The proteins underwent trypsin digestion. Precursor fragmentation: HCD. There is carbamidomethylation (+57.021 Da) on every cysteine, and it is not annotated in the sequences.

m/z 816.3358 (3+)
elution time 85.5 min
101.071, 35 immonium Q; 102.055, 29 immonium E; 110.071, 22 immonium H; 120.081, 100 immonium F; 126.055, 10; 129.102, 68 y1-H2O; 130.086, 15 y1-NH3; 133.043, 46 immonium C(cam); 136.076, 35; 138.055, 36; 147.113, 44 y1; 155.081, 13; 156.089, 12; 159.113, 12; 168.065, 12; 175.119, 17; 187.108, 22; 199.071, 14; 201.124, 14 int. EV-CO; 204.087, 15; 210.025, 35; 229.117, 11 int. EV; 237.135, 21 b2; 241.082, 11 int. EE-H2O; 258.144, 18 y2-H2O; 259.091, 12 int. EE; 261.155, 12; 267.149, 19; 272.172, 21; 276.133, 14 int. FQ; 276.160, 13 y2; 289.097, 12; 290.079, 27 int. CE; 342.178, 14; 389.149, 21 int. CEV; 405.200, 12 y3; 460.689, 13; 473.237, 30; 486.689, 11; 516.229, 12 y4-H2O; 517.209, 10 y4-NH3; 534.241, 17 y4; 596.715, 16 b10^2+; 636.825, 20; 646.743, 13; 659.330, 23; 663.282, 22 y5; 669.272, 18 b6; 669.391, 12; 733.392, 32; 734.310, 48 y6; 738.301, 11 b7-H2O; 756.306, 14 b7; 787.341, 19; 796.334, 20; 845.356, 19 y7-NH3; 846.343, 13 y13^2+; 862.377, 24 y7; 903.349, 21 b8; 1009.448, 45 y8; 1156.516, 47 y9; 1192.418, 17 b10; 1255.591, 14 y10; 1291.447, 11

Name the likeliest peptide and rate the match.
{"VHGNTCSM(+15.99)CEVFFQAEEEEK": 0.99}

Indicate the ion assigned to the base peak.
mz=120.081; ion=immonium F; description=the immonium ion of phenylalanine